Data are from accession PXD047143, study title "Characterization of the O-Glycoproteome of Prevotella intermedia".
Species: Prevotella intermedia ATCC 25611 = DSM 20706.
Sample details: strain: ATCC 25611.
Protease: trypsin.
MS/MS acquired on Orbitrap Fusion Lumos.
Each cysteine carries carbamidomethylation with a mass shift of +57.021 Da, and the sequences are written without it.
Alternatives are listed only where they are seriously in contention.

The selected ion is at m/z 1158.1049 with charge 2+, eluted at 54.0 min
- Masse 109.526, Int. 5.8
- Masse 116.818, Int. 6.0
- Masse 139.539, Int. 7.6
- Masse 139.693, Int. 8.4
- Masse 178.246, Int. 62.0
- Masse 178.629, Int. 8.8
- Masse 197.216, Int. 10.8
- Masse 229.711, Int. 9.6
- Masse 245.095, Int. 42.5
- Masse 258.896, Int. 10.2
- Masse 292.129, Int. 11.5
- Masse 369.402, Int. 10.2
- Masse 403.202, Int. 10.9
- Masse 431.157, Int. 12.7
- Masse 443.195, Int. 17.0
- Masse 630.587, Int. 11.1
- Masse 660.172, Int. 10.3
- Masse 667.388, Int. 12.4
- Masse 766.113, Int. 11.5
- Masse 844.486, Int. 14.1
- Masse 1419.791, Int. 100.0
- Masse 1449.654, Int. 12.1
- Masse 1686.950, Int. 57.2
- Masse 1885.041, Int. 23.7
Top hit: GEPM(ox)PTPGIPESLNVLLHELR
Confidence in the match: 0.60
Labelled peaks:
245.095,int PM(ox)
431.157,b4
443.195,int PM(ox)PT
667.388,y5
1419.791,y12
1686.950,y15
1885.041,y17